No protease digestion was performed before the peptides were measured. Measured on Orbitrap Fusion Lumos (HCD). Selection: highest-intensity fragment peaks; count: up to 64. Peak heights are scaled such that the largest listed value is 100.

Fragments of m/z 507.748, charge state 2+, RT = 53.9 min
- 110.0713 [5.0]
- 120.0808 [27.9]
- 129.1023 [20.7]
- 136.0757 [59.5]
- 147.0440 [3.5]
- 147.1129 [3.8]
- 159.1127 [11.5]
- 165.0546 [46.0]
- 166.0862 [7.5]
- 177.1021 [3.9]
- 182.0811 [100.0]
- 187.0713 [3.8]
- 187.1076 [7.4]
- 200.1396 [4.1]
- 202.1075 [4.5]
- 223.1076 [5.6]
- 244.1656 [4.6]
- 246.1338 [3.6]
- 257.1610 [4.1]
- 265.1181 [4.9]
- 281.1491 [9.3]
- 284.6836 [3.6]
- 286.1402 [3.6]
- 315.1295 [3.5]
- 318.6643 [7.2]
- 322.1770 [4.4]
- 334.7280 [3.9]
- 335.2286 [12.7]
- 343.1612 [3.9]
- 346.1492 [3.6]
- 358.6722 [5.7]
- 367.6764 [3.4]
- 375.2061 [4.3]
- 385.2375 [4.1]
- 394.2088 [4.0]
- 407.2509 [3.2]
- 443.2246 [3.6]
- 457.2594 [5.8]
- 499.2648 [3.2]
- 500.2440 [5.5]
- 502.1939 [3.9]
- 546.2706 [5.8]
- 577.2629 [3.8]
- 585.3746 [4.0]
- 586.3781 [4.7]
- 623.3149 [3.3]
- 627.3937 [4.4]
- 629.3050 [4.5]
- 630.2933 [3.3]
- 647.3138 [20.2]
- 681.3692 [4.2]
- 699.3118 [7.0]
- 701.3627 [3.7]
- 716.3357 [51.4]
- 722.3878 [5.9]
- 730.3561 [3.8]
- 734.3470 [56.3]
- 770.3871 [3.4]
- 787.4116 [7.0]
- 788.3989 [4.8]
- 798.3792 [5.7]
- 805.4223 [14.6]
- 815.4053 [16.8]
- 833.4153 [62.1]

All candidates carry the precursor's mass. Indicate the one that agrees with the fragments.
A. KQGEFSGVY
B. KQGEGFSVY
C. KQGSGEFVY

It's B: KQGEGFSVY. b and y ion matches: 7 for A, 9 for B and 6 for C.

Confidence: 0.99
Assigned peaks:
120.0808 → imm F
136.0757 → imm Y
159.1127 → int(SV-CO)
182.0811 → y1
187.0713 → int(GE)
187.1076 → int(SV)
257.1610 → b2
281.1491 → y2
315.1295 → int(QGE)
358.6722 → b7-H2O 2+
367.6764 → b7 2+
443.2246 → b4
500.2440 → b5
629.3050 → b6-H2O
630.2933 → b6-NH3
647.3138 → b6
716.3357 → b7-H2O
734.3470 → b7
805.4223 → a8
815.4053 → b8-H2O
833.4153 → b8